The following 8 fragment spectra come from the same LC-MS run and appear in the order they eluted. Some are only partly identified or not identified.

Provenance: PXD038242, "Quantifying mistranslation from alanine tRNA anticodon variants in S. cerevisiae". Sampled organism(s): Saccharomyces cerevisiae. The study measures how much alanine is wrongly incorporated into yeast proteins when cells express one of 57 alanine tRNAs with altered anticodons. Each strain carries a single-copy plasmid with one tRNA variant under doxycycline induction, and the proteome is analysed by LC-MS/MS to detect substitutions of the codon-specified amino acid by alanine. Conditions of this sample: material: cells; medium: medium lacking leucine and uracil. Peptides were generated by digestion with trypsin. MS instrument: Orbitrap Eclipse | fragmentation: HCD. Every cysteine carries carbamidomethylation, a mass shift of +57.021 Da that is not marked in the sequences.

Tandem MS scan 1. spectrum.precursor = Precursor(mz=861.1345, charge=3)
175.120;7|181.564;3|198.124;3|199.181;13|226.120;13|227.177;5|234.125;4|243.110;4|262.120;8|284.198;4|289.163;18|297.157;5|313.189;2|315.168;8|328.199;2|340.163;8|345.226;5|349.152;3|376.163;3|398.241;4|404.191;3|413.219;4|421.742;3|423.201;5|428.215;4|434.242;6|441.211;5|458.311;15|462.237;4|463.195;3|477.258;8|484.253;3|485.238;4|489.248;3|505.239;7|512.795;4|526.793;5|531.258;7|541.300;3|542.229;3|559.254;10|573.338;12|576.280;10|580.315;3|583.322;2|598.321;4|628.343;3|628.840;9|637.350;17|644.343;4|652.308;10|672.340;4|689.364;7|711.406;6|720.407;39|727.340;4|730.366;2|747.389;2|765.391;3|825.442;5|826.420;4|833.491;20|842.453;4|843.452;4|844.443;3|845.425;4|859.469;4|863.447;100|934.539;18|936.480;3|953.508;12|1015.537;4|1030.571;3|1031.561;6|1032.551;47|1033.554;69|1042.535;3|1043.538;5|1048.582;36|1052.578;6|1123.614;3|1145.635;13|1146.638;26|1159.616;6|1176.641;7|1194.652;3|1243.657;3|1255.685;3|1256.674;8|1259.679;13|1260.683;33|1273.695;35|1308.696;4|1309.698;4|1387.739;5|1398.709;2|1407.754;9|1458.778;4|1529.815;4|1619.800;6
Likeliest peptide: LIGDAAK[+42.0106]NQVAANPQNTIFDIK[+42.0106]R [very likely, 90%]
Elemental formula: C113H185N33O36
Error: +6.1 ppm
Bonds covered: 19 of 22
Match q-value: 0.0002
Protein's organism: Saccharomyces cerevisiae
Order not fixed by the main ion series: D4-A6
Peak identities: 720.407 (y5), 1048.582 (y8), 1273.695 (y10), 833.491 (y6), 934.539 (y7), 637.350 (y10++), 458.311 (y3), 199.181 (a2), 953.508 (b9), 573.338 (y4), 628.840 (y10-NH3++), 340.163 (internal NPQ), 477.258 (b9++), 1256.674 (y10-NH3), 1176.641 (y9), 175.120 (y1), 1052.578 (b10), 1031.561 (y8-NH3), 1159.616 (y9-NH3), 711.406 (b7), 345.226 (y2), 227.177 (b2), 1387.739 (y11), 825.442 (b8), 526.793 (b10++), 441.211 (internal PQNT), 413.219 (internal K[+42.0106]NQ), 284.198 (b3), 1458.778 (y12), 1529.815 (y13), 1309.698 (b13 iso1), 428.215 (internal DAAK[+42.0106]), 1308.696 (b13), 1123.614 (b11), 1030.571 (y8-H2O), 1255.685 (y10-H2O), 541.300 (b6), 1194.652 (b12), 484.253 (internal AK[+42.0106]NQ), 580.315 (y9-NH3++), 936.480 (b9-NH3), 628.343 (y10-H2O++), 328.199 (y2-NH3), 313.189 (internal AAK[+42.0106])

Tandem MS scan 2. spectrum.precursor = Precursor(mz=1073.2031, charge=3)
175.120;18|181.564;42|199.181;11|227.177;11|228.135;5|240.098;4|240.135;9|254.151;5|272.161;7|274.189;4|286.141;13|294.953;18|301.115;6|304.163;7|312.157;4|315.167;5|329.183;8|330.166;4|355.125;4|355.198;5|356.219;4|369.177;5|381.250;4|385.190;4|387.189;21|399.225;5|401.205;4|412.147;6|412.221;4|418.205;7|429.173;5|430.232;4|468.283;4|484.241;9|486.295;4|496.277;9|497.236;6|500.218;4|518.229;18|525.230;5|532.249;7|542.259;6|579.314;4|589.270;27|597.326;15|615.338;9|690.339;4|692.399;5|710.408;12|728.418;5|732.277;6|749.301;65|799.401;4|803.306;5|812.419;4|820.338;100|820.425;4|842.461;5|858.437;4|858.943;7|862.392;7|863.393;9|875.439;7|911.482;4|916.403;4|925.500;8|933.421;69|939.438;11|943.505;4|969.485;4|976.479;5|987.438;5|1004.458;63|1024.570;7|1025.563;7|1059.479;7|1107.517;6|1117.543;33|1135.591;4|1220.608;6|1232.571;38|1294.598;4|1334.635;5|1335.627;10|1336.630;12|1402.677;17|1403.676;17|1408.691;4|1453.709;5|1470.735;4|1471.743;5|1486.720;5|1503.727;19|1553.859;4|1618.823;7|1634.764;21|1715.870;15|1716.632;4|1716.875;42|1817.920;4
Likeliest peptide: ILESATLNTVQQDGIMTK[+42.0106]DLALACGNNER [near certain, 99%]
Elemental formula: C133H225N39O49S2
Error: +3.7 ppm
Bonds covered: 21 of 28
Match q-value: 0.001
Protein's organism: Saccharomyces cerevisiae
Order not fixed by the main ion series: S4-T6, V10-G14
Peak identities: 820.338 (y7), 933.421 (y8), 749.301 (y6), 1004.458 (y9), 1232.571 (y11), 1117.543 (y10), 589.270 (y5), 1634.764 (y14), 387.189 (internal TK[+42.0106]D), 1503.727 (y13), 175.120 (y1), 518.229 (internal MTK[+42.0106]D), 1403.676 (y12 iso1), 1402.677 (y12), 597.326 (b6-H2O), 286.141 (internal K[+42.0106]D), 710.408 (b7-H2O), 199.181 (a2), 227.177 (b2), 615.338 (b6), 496.277 (b5-H2O), 329.183 (internal TLN), 925.500 (b9-H2O), 418.205 (y3), 1025.563 (b10-NH3), 304.163 (y2), 532.249 (y4), 1024.570 (b10-H2O), 272.161 (internal TK[+42.0106]), 732.277 (y6-NH3), 301.115 (internal QDG), 987.438 (y9-NH3), 254.151 (internal TK[+42.0106]-H2O), 369.177 (internal TK[+42.0106]D-H2O), 728.418 (b7), 429.173 (internal QQDG), 803.306 (y7-NH3), 842.461 (b8), 1471.743 (b14 iso1), 228.135 (internal LN), 1453.709 (b14-NH3), 399.225 (internal K[+42.0106]DL), 315.167 (internal NTV), 943.505 (b9), 330.166 (internal LES), 401.205 (internal LESA), 356.219 (b3), 312.157 (internal LES-H2O), 916.403 (y8-NH3), 1470.735 (b14), 430.232 (internal TLNT)

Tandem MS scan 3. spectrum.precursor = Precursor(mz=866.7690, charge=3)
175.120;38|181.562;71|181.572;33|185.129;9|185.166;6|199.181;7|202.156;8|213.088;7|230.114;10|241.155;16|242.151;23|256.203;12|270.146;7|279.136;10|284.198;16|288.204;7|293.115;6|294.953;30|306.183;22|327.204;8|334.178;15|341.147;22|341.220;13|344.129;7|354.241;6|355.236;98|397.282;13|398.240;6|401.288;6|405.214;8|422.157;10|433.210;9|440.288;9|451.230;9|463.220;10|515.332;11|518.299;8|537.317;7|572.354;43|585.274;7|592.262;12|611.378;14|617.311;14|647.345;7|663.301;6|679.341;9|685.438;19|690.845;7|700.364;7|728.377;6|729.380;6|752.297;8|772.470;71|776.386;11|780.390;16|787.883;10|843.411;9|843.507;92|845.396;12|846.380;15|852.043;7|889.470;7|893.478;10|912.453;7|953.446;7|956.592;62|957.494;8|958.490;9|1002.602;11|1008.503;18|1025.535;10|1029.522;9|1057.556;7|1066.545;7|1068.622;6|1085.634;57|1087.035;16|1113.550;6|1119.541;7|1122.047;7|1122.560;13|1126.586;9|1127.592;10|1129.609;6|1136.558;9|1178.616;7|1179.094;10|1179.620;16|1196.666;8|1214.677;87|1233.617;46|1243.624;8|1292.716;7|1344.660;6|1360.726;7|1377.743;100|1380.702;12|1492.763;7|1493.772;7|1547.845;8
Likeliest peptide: K[+42.0106]LIVDPMDAPDQPQDLTIDFER [very likely, 90%]
Elemental formula: C114H180N28O39S
Error: +6.5 ppm
Bonds covered: 12 of 21
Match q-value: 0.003
Protein's organism: Saccharomyces cerevisiae
Order not fixed by the main ion series: K1-L2, V4-D5, P6-A9, P10-Q12, I18-D19, F20-E21
Peak identities: 1233.617 (y10), 175.120 (y1), 1008.503 (y8), 780.390 (y6), 284.198 (b2), 617.311 (y10++), 611.378 (b5), 397.282 (b3), 256.203 (a2), 1025.535 (b9), 893.478 (y7), 1136.558 (y9), 451.230 (y3), 679.341 (y5), 1119.541 (y9-NH3), 1344.660 (y11-NH3)

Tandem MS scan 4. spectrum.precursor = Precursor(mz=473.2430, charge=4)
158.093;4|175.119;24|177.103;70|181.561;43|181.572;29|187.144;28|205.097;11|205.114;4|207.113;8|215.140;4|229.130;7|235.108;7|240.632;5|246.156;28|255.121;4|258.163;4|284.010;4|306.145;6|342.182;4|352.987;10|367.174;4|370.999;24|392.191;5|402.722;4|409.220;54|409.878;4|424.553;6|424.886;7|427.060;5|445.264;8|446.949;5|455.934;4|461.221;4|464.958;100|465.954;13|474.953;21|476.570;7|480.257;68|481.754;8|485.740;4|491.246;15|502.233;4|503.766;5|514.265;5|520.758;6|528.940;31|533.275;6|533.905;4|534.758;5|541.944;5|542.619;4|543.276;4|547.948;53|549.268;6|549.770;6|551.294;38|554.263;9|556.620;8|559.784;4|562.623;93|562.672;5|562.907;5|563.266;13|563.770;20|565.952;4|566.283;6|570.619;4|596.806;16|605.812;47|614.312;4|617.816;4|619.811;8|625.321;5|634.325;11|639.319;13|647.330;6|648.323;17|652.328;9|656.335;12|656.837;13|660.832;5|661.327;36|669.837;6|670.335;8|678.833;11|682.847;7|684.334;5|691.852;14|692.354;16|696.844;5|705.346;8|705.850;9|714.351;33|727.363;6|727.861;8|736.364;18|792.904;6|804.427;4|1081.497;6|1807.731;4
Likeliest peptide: not identified

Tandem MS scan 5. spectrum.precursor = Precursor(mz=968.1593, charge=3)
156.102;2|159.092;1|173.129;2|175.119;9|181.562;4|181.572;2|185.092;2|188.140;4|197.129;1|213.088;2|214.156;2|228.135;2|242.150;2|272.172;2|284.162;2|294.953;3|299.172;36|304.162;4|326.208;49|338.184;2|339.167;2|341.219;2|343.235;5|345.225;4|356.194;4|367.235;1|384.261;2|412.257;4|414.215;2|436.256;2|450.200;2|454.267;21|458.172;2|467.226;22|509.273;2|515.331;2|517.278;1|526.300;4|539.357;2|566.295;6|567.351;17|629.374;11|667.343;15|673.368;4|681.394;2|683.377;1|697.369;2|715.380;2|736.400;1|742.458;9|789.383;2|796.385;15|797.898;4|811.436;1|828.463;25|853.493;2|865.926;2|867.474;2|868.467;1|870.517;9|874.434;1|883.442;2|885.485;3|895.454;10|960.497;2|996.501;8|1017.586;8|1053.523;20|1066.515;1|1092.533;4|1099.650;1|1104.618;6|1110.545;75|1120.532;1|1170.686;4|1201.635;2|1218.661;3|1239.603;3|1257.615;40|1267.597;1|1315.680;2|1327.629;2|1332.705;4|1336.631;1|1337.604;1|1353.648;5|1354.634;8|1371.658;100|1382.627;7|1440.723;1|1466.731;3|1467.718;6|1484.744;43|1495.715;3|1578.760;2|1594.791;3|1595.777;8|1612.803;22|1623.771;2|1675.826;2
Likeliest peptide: TTVGWK[+42.0106]GLINDPDMNNSFQINK[+42.0106]GLR [toss-up, 40%]
Peak identities: 629.374 (y5), 870.517 (y7), 175.119 (y1), 742.458 (y6), 1017.586 (y8), 1104.618 (y9), 1332.705 (y11), 345.225 (y3), 1218.661 (y10), 885.485 (b8), 515.331 (y4), 1578.760 (y13), 715.380 (b6), 1675.826 (y14), 1315.680 (y11-NH3), 853.493 (y7-NH3), 185.092 (b2-H2O), 697.369 (b6-H2O), 284.162 (b3-H2O), 1201.635 (y10-NH3), 867.474 (b8-H2O), 159.092 (imm(W))

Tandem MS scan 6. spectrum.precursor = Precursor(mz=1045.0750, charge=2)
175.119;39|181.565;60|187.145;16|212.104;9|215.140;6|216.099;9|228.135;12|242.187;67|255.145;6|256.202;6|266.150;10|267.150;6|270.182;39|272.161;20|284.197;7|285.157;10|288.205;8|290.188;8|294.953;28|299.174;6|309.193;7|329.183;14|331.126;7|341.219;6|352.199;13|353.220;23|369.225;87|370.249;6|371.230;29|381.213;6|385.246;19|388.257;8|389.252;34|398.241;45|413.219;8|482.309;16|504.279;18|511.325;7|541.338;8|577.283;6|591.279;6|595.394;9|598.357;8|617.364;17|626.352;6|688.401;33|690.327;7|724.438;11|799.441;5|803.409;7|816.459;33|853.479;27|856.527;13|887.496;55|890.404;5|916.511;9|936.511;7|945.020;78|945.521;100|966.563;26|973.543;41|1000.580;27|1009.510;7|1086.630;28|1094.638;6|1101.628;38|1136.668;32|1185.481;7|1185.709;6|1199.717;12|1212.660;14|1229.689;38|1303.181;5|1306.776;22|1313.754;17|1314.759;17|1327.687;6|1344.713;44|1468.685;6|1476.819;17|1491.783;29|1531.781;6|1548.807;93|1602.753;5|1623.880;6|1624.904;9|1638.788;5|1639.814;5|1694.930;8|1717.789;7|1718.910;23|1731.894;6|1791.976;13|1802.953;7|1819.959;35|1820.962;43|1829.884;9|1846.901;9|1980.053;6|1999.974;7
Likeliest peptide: K[+42.0106]VTK[+42.0106]GFDQTLAQALDTIR [very likely, 90%]
Elemental formula: C92H153N25O30
Error: +6.7 ppm
Bonds covered: 16 of 17
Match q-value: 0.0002
Protein's organism: Saccharomyces cerevisiae
Order not fixed by the main ion series: K1-V2
Peak identities: 1548.807 (y14), 242.187 (a2), 887.496 (y8), 1344.713 (y12), 1820.962 (y16 iso1), 175.119 (y1), 270.182 (b2), 1229.689 (y11), 1101.628 (y10), 1819.959 (y16), 389.252 (y3), 688.401 (y6), 816.459 (y7), 1491.783 (y13), 371.230 (b3), 1000.580 (y9), 1718.910 (y15), 353.220 (b3-H2O), 272.161 (internal TK[+42.0106]), 504.279 (y4), 617.364 (y5), 187.145 (internal TL-CO), 329.183 (internal TK[+42.0106]G), 1212.660 (y11-NH3), 228.135 (internal K[+42.0106]G), 598.357 (b5), 288.205 (y2), 541.338 (b4), 1531.781 (y14-NH3), 215.140 (internal TL), 1327.687 (y12-NH3)

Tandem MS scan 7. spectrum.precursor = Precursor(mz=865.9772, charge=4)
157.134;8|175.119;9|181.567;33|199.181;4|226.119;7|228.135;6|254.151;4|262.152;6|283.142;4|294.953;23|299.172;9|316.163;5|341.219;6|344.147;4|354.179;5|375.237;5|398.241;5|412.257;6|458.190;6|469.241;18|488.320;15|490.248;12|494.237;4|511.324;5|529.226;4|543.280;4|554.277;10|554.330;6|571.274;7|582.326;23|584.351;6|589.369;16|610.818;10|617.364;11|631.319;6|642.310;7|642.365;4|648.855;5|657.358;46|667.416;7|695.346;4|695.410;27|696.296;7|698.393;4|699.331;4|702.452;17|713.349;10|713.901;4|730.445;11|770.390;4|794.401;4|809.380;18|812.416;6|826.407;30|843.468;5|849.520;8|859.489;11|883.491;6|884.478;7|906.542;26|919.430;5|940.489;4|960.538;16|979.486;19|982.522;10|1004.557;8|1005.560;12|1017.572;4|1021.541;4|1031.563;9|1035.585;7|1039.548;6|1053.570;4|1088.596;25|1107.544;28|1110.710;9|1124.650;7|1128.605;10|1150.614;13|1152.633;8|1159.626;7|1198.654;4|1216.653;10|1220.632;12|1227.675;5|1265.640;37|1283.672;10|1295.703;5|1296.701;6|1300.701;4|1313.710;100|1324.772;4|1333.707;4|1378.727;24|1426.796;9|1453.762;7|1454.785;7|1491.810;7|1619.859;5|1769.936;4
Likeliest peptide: AIDDGVAAVK[+42.0106]GLMK[+42.0106]PSGGK[+42.0106]LLPGAGATEIELISR [very likely, 90%]
Elemental formula: C152H258N40O49S
Error: +4.3 ppm
Bonds covered: 22 of 33
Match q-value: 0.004
Protein's organism: Saccharomyces cerevisiae
Order not fixed by the main ion series: A1-V6, P15-L20, G25-A26
Peak identities: 1313.710 (y13), 657.358 (y13++), 1088.596 (y10), 582.326 (internal PSGGK[+42.0106]L), 469.241 (internal PSGGK[+42.0106]), 960.538 (y8), 488.320 (y4), 859.489 (y7), 617.364 (y5), 730.445 (y6), 1283.672 (b13), 1216.653 (y12), 713.349 (b8), 982.522 (b10), 175.119 (y1), 1426.796 (y14), 299.172 (internal GVAA), 157.134 (a2), 1004.557 (y20++), 1152.633 (b12), 226.119 (internal PGA), 1159.626 (y11), 571.274 (b6), 642.310 (b7), 1453.762 (b14), 262.152 (y2), 1039.548 (b11), 812.416 (b9), 341.219 (internal AVK[+42.0106]), 228.135 (internal K[+42.0106]G), 412.257 (internal AAVK[+42.0106]), 1296.701 (y13-H2O iso1), 1295.703 (y13-H2O), 398.241 (internal AVK[+42.0106]G), 375.237 (y3), 354.179 (internal PGAGA), 1619.859 (b16-H2O), 1021.541 (b11-H2O), 713.901 (y14++), 283.142 (internal PGAG), 543.280 (a6), 794.401 (b9-H2O), 1198.654 (y12-H2O), 344.147 (internal IDD)

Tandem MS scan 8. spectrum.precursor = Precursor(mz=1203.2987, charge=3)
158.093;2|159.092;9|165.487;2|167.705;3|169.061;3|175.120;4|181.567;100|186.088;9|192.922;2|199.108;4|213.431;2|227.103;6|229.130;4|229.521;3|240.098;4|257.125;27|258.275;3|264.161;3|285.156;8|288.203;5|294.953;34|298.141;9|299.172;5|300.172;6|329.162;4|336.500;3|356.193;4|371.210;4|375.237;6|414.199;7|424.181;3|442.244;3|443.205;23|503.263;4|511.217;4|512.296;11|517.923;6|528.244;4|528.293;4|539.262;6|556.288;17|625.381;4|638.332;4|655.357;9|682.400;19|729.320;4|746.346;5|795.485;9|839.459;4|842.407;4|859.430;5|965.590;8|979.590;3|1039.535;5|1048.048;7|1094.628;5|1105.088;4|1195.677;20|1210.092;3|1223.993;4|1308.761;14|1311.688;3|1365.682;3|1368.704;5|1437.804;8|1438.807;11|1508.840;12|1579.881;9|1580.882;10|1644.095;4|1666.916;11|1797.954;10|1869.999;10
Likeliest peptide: NAAWLVFANK[+42.0106]QDLPEAMSAAEITEK[+42.0106]LGLHSIR [very likely, 90%]
Elemental formula: C161H255N43O49S
Error: +6.6 ppm
Bonds covered: 22 of 31
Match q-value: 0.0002
Protein's organism: Saccharomyces cerevisiae
Order not fixed by the main ion series: N1-A2, F7-L13, P14-A16
Peak identities: 257.125 (b3), 443.205 (b4), 1195.677 (y10), 682.400 (y6), 556.288 (b5), 1308.761 (y11), 1508.840 (y13), 1438.807 (y12 iso1), 1666.916 (y15), 512.296 (y4), 1580.882 (y14 iso1), 1797.954 (y16), 655.357 (b6), 186.088 (b2), 795.485 (y7), 298.141 (internal PEA), 159.092 (imm(W)), 1579.881 (y14), 1437.804 (y12), 965.590 (y8), 285.156 (internal NK[+42.0106]), 414.199 (internal K[+42.0106]QD), 1048.048 (y19++), 375.237 (y3), 539.262 (b5-NH3), 300.172 (internal WL), 227.103 (internal PE), 1039.535 (y19-NH3++), 1094.628 (y9), 288.203 (y2), 299.172 (internal K[+42.0106]Q), 503.263 (internal FANK[+42.0106]), 638.332 (b6-NH3), 229.130 (a3), 528.244 (internal NK[+42.0106]QD), 528.293 (a5), 356.193 (internal ANK[+42.0106]), 240.098 (b3-NH3), 329.162 (internal AAW), 625.381 (y5), 371.210 (internal AWL), 175.120 (y1), 199.108 (internal PE-CO), 442.244 (internal AAWL), 169.061 (b2-NH3), 158.093 (a2)